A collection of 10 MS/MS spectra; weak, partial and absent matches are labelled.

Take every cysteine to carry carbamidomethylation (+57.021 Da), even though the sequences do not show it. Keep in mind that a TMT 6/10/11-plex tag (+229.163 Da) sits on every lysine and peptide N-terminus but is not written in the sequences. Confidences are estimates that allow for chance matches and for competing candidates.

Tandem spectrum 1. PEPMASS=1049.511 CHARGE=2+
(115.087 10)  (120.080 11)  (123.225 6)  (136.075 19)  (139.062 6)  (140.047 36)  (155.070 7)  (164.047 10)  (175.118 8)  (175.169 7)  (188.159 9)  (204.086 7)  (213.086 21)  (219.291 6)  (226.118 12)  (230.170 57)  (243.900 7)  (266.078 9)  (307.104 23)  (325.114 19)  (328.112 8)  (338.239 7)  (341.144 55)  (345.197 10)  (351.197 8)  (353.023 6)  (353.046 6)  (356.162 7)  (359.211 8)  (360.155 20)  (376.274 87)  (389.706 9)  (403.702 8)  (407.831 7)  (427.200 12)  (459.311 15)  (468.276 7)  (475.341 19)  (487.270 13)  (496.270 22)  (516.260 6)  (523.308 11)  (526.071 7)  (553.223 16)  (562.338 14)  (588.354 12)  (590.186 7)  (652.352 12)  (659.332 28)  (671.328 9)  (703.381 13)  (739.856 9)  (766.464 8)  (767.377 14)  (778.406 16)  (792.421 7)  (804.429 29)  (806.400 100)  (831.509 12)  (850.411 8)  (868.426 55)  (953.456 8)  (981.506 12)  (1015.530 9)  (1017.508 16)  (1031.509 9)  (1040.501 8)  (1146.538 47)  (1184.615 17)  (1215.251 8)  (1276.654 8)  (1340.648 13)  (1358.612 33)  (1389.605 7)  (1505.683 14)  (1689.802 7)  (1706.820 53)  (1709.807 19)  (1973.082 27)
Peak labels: no assignments
Candidate: unknown
Measured neutral mass: 2097.007 Da

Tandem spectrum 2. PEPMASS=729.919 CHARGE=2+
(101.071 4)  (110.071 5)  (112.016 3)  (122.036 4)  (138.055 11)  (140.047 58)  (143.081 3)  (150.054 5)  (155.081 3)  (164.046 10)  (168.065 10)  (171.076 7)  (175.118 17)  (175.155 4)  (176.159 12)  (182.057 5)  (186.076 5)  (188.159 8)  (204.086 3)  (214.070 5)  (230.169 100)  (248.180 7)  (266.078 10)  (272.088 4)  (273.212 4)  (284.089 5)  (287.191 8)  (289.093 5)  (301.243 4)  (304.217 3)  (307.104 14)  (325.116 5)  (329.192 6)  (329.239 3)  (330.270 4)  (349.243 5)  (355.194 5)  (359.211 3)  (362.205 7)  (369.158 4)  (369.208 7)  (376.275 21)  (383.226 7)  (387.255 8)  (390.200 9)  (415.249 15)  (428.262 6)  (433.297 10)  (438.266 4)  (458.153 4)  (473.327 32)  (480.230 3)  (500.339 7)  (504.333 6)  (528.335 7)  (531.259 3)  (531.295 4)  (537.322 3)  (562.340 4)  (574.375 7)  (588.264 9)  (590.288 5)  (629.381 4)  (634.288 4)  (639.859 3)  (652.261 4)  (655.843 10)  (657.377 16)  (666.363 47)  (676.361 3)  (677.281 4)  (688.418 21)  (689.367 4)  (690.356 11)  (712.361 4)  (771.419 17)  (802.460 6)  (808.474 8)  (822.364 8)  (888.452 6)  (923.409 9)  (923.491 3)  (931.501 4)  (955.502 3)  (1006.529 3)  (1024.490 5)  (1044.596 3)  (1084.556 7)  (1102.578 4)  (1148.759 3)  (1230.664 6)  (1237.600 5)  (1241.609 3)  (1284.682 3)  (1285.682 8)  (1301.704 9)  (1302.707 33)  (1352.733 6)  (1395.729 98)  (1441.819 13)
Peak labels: y1 (376.275) | y2 (504.333) | y4 (688.418) | y5 (802.460) | y6 (931.501) | y7 (1044.596) | b1 (287.191) | b2 (415.249) | b3 (528.335) | b4 (657.377) | b5 (771.419) | b7 (955.502) | a2 (387.255) | a3 (500.339) | a4 (629.381) | immonium Q (101.071) | intact tag (230.169)
Candidate: GQLENPSQK - 0.90
Intensity explained: 26%; From protein: Uncharacterized protein (NEMVEDRAFT_v1g208267, A7S854); Measured neutral mass: 1457.823 Da; Residues the ladder does not order: P6-S7

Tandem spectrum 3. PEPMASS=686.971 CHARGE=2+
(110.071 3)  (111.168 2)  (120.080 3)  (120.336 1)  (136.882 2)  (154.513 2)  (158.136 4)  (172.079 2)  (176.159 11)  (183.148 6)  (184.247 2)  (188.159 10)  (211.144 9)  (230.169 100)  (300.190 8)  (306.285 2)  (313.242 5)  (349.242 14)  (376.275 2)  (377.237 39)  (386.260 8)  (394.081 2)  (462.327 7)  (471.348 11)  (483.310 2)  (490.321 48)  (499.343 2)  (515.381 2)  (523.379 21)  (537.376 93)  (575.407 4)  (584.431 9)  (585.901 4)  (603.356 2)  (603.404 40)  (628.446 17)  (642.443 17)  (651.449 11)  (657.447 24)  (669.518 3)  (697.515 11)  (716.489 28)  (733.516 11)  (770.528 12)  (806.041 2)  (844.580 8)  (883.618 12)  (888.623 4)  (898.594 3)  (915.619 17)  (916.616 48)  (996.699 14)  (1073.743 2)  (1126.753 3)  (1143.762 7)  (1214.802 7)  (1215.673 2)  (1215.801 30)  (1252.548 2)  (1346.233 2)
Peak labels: y3 (300.190) | y4 (657.447) | y5 (770.528) | y6 (883.618) | y7 (996.699) | b1 (377.237) | b2 (490.321) | b3 (603.404) | b4 (716.489) | b5 (1073.743) | b5++ (537.376) | b6++ (585.901) | b7++ (642.443) | a1 (349.242) | a2 (462.327) | a3 (575.407) | internal PL-CO (183.148) | internal PL (211.144) | internal LK (471.348) | internal ILK (584.431) | internal LILK (697.515) | immonium F (120.080) | intact tag (230.169)
Candidate: FLILKPLA - 0.98
Intensity explained: 66%; From protein: CBS domain-containing protein (NEMVEDRAFT_v1g163878, A7RXK5); Measured neutral mass: 1371.927 Da; Residues the ladder does not order: none

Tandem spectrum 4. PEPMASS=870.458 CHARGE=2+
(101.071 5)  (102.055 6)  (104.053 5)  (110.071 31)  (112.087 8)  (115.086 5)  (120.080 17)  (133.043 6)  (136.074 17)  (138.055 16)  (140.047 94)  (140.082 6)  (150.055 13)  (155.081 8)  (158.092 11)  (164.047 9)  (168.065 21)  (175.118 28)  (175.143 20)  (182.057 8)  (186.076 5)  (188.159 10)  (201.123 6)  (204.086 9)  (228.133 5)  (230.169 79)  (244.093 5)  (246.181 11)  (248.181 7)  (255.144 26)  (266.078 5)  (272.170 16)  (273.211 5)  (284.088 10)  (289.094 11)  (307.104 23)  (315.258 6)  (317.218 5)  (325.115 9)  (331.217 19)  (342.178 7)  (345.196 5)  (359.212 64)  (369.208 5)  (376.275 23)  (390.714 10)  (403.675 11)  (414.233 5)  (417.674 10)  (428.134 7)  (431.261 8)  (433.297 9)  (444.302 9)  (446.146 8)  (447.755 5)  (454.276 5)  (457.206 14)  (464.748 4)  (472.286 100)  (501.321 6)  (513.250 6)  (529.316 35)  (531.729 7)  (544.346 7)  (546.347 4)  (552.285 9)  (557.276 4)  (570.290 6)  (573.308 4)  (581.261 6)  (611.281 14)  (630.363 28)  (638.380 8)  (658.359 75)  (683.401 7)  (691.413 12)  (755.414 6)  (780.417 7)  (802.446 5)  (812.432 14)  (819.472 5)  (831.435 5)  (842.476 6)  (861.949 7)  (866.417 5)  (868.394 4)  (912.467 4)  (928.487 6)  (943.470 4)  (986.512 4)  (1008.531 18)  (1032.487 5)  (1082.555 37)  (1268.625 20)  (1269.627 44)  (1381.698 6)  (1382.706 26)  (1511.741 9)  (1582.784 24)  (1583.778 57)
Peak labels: y1 (175.118) | y2 (272.170) | y4 (472.286) | y7 (831.435) | y8 (928.487) | y8++ (464.748) | y10 (1082.555) | b1 (359.212) | b3 (529.316) | b4 (658.359) | b5 (755.414) | b6 (812.432) | b10 (1268.625) | b11 (1381.698) | y1-NH3 (158.092) | y2-NH3 (255.144) | y3-NH3 (342.178) | y4-H2O (454.276) | y5-NH3 (570.290) | a1 (331.217) | a2 (444.302) | a3 (501.321) | a4 (630.363) | prec-NH3++ (861.949) | internal PPFD (457.206) | internal PGPPFD (611.281) | immonium E (102.055) | immonium R-NH3 (112.087) | immonium F (120.080) | intact tag (230.169)
Candidate: ELGEPGPPFDISPR - 0.95
Intensity explained: 46%; From protein: C2 domain-containing protein (NEMVEDRAFT_v1g148281, A7T6V1); Measured neutral mass: 1738.901 Da; Residues the ladder does not order: L2-G3, P8-D10

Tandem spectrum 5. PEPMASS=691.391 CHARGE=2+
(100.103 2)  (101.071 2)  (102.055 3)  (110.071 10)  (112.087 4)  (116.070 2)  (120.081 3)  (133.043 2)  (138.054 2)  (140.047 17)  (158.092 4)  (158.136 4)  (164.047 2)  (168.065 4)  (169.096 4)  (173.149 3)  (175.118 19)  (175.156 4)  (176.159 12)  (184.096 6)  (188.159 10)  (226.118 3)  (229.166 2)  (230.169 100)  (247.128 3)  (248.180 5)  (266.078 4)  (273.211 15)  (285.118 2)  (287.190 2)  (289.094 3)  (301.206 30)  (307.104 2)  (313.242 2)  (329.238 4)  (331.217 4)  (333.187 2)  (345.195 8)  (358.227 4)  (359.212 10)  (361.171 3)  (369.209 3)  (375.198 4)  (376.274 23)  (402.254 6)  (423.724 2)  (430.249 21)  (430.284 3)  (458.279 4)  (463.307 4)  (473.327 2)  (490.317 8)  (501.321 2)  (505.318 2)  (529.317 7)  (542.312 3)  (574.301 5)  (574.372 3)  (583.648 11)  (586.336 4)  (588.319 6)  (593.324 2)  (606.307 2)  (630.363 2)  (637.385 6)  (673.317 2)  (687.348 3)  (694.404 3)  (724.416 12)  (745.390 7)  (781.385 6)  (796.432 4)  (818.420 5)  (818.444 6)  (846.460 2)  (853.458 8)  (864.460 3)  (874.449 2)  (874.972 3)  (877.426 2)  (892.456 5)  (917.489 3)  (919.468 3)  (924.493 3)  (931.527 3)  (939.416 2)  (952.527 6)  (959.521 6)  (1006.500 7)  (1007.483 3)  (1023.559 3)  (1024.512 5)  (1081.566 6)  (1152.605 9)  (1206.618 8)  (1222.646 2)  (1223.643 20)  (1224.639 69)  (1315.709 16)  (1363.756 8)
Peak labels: y1 (376.274) | y2 (490.317) | y3 (637.385) | y4 (724.416) | y5 (853.458) | y6 (952.527) | y7 (1081.566) | b1 (301.206) | b2 (430.249) | b3 (529.317) | b5 (745.390) | b6 (892.456) | b7 (1006.500) | b6-H2O (874.449) | a1 (273.211) | a2 (402.254) | a3 (501.321) | a6 (864.460) | immonium E (102.055) | immonium F (120.081) | intact tag (230.169)
Candidate: AEVESFNK - 0.98
Intensity explained: 39%; From protein: Aldehyde oxidase/xanthine dehydrogenase second molybdopterin binding domain-containing protein (NEMVEDRAFT_v1g222411, A7T502); Measured neutral mass: 1380.767 Da; Residues the ladder does not order: none

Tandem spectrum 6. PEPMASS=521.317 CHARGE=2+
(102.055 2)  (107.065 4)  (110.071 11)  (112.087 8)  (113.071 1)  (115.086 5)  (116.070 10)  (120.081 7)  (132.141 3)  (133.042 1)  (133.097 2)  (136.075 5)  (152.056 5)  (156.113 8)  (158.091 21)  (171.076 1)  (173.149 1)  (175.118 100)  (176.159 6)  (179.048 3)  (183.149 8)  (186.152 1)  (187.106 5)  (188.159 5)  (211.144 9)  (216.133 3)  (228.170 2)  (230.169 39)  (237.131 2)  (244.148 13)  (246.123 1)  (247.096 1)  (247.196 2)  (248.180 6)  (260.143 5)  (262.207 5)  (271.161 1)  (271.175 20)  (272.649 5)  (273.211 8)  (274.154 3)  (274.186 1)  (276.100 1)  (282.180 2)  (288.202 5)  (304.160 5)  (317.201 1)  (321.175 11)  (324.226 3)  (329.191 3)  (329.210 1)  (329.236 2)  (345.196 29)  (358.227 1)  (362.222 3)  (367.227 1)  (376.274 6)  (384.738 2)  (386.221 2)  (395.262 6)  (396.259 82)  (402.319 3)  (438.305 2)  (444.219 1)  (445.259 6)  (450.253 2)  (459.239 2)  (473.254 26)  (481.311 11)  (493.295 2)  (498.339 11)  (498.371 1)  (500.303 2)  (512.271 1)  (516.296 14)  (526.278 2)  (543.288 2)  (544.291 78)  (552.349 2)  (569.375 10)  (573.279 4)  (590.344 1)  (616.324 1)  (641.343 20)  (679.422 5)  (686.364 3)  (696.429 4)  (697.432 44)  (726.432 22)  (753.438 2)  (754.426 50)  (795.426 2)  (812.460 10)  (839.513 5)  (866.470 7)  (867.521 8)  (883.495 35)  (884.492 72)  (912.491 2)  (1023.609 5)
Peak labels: y1 (175.118) | y2 (288.202) | y4 (498.339) | y5 (569.375) | y6 (697.432) | b1 (345.196) | b2 (473.254) | b3 (544.291) | b4 (641.343) | b5 (754.426) | y1-NH3 (158.091) | y2-NH3 (271.175) | y4-NH3 (481.311) | y5-NH3 (552.349) | b3-H2O (526.278) | a1 (317.201) | a2 (445.259) | a3 (516.296) | a5 (726.432) | internal PI-CO (183.149) | internal PI (211.144) | internal API (282.180) | internal PIL (324.226) | internal APIL (395.262) | immonium R-NH3 (112.087) | intact tag (230.169)
Candidate: DQAPILR - 0.90
Intensity explained: 55%; From protein: Deleted in lung and esophageal cancer protein 1 Ig-like domain-containing protein (NEMVEDRAFT_v1g240209, A7RRN0); Measured neutral mass: 1040.619 Da; Residues the ladder does not order: none

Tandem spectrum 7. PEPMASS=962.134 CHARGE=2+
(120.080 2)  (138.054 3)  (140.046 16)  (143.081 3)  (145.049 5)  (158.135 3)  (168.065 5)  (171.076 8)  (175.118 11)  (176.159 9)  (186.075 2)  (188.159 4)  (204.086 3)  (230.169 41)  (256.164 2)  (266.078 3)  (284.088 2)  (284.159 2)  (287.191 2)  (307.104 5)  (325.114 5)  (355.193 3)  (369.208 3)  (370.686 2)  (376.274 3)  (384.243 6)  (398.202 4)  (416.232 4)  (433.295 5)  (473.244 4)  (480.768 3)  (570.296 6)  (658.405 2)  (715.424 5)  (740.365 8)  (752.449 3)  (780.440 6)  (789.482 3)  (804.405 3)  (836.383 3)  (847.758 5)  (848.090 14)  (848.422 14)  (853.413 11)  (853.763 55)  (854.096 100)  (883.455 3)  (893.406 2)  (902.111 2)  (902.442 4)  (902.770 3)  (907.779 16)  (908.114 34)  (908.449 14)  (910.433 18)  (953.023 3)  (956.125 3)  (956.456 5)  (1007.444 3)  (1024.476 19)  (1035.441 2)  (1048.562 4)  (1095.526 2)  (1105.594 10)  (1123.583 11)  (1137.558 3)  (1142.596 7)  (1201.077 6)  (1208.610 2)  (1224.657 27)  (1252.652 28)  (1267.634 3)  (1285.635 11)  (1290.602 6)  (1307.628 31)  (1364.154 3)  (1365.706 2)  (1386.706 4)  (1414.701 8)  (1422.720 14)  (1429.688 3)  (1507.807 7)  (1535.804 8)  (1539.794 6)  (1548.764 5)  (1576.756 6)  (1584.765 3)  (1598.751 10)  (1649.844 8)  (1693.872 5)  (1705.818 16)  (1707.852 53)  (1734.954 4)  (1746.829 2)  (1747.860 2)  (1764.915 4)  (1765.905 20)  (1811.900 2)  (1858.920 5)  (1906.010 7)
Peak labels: no assignments
Candidate: no confident match
Measured neutral mass: 1922.253 Da

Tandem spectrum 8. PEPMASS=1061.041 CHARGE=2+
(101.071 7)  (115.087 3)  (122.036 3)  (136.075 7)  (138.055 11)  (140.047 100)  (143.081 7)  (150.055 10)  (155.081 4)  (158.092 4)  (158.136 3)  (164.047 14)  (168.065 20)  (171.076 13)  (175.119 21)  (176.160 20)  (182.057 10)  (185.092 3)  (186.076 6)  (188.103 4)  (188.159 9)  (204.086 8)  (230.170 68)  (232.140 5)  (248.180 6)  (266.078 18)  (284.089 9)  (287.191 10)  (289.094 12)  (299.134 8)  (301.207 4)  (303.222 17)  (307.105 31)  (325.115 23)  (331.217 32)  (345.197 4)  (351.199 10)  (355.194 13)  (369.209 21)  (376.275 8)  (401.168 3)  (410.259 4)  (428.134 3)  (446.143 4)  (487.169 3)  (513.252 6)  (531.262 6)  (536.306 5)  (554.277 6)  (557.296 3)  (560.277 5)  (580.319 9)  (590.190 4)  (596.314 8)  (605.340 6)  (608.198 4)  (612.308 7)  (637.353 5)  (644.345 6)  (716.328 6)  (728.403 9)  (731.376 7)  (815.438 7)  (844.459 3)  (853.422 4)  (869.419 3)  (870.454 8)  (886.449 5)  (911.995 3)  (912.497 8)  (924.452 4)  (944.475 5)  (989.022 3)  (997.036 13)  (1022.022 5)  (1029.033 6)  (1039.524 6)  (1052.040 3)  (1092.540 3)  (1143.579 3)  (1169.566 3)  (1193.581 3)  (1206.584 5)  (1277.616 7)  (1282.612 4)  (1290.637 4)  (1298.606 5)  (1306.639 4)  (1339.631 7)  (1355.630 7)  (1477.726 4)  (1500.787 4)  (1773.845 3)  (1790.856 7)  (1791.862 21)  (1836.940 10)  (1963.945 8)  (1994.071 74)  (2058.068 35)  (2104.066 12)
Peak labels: y1 (175.119) | y7 (728.403) | y8 (815.438) | y10 (1092.540) | y11 (1206.584) | y12 (1277.616) | y14 (1477.726) | y17 (1790.856) | b1 (331.217) | b4 (644.345) | b5 (731.376) | b6 (844.459) | b9 (1143.579) | b10 (1306.639) | y1-NH3 (158.092) | y17-NH3 (1773.845) | b2-H2O (410.259) | a1 (303.222) | prec-H2O++ (1052.040) | immonium Y (136.075) | intact tag (230.170)
Candidate: TPSESIANNYSPAASNLR - 0.95
Intensity explained: 22%; From protein: Dynein axonemal heavy chain 7 (NEMVEDRAFT_v1g246369, A7SNG1); Measured neutral mass: 2120.067 Da; Residues the ladder does not order: P2-E4, P12-L17

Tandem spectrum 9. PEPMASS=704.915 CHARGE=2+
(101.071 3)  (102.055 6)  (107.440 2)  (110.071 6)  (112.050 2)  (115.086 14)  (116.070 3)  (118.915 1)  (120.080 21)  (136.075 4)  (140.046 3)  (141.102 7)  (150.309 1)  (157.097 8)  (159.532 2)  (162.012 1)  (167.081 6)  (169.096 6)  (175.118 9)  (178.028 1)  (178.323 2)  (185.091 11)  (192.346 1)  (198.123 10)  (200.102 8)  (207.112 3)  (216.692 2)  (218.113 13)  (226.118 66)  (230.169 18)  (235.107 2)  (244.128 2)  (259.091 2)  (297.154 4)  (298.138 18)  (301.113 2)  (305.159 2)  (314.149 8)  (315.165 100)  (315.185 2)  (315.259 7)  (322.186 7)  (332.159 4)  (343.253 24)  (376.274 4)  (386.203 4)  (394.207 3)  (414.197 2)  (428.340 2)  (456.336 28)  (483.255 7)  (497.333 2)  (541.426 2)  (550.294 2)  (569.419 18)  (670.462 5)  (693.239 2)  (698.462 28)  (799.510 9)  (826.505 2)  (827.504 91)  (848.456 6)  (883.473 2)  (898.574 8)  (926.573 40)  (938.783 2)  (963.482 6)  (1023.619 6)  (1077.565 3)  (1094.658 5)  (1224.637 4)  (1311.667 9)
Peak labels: y2 (218.113) | y3 (315.165) | y4 (386.203) | y5 (483.255) | b1 (343.253) | b2 (456.336) | b3 (569.419) | b4 (698.462) | b5 (827.504) | b6 (926.573) | b7 (1023.619) | b8 (1094.658) | y2-H2O (200.102) | y3-H2O (297.154) | y3-NH3 (298.138) | a1 (315.259) | a2 (428.340) | a3 (541.426) | a4 (670.462) | a5 (799.510) | a6 (898.574) | internal PA-CO (141.102) | internal PA (169.096) | internal PQ-CO (198.123) | internal PQ (226.118) | internal EE (259.091) | internal PAPQ (394.207) | immonium Q (101.071) | immonium E (102.055) | intact tag (230.169)
Candidate: IIIEEVPAPQA - 0.99
Intensity explained: 75%; From protein: CTHRC1 C-terminal domain-containing protein (NEMVEDRAFT_v1g124537, A7SN75); Measured neutral mass: 1407.815 Da; Residues the ladder does not order: Q10-A11

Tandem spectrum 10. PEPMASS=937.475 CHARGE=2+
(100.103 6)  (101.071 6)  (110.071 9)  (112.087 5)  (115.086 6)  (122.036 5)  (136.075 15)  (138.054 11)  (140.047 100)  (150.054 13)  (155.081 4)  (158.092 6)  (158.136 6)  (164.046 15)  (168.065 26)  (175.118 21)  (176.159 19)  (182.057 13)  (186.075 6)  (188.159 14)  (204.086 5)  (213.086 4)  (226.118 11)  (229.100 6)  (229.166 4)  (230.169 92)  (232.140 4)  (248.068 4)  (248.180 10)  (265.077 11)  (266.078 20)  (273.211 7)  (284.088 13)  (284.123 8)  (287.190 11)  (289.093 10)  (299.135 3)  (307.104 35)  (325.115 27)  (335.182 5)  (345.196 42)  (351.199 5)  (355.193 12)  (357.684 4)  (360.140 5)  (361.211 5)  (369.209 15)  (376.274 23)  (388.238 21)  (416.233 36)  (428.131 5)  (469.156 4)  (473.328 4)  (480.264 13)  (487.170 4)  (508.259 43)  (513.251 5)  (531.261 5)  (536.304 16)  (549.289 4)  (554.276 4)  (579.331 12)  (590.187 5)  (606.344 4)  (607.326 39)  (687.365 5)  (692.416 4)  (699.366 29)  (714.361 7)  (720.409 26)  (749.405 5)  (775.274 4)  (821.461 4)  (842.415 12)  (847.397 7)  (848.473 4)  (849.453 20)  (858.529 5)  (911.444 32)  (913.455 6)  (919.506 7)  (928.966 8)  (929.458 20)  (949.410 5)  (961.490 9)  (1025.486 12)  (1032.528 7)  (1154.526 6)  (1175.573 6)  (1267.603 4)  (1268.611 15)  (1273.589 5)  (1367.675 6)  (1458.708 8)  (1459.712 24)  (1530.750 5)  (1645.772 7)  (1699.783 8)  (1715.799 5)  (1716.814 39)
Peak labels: no assignments
Candidate: unidentified
Measured neutral mass: 1872.935 Da

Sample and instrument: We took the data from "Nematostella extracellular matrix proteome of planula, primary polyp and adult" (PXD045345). The origin of the sample is Nematostella vectensis. Digestion was done with trypsin. The experiment used Q Exactive as its mass spectrometer.